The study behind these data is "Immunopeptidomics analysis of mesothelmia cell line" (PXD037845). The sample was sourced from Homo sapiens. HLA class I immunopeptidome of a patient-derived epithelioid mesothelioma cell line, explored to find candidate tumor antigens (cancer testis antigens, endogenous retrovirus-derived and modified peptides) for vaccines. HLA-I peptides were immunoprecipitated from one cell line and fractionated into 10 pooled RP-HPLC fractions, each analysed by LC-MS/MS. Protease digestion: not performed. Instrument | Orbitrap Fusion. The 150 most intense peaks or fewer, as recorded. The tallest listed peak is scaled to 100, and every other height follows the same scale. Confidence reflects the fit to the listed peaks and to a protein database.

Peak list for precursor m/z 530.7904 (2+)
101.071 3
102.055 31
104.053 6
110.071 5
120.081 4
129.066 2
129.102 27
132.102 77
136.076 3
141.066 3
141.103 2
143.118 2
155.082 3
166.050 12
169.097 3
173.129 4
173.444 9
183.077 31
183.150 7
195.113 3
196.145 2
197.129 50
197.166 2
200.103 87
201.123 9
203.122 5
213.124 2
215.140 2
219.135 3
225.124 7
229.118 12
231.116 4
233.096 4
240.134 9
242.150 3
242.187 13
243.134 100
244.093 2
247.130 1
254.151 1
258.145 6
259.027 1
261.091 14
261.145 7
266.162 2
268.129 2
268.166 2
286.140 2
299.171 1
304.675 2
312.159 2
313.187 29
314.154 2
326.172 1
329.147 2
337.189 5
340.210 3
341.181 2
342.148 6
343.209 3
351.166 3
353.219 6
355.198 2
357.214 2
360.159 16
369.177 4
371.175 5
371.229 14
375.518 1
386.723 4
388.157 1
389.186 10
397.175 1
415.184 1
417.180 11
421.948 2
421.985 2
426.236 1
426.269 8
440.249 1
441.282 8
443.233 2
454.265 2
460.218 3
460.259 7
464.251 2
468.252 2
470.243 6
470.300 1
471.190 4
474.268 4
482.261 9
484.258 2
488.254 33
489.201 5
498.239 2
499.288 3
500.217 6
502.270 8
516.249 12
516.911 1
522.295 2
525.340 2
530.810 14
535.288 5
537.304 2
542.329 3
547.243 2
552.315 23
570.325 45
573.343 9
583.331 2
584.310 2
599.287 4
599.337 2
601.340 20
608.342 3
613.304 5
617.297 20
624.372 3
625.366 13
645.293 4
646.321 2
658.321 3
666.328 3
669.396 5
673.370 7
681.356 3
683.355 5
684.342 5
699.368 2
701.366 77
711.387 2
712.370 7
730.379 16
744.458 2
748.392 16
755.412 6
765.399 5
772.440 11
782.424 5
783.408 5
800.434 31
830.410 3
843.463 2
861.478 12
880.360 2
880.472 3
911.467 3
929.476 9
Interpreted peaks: 132.102 y1 +L, 261.145 y2 +E, 748.392 y6, 861.478 y7 +I, 200.103 b2 +AQ, 313.187 b3 +I, 441.282 b4 +K, 570.325 b5 +E, 701.366 b6 +M, 800.434 b7 +V, 929.476 b8 +E, 243.134 y2-H2O, 730.379 y6-H2O, 843.463 y7-H2O, 183.077 b2-NH3, 552.315 b5-H2O, 683.355 b6-H2O, 684.342 b6-NH3, 782.424 b7-H2O, 783.408 b7-NH3, 911.467 b8-H2O, 542.329 a5, 673.370 a6, 772.440 a7, 201.123 internal VE-CO, 203.122 internal MV-CO, 229.118 internal VE, 231.116 internal MV, 233.096 internal EM-CO, 240.134 internal KE-H2O, 242.150 internal QI, 242.187 internal IK, 258.145 internal KE, 261.091 internal EM, 342.148 internal EMV-H2O, 353.219 internal IKE-H2O, 360.159 internal EMV, 371.175 internal KEM-H2O, 371.229 internal IKE, 389.186 internal KEM, 488.254 internal KEMV, 489.201 internal EMVE, 499.288 internal QIKE, 502.270 internal IKEM, 101.071 imm. Q, 102.055 imm. E, 104.053 imm. M
Shortlist:
  AQIKEMVEL 0.99
Molecular formula: C46H81N11O15S
Theoretical neutral mass: 1059.5634 Da
Mass error: +2.7 ppm
Matched intensity: 65%
Bond coverage: 7 of 8
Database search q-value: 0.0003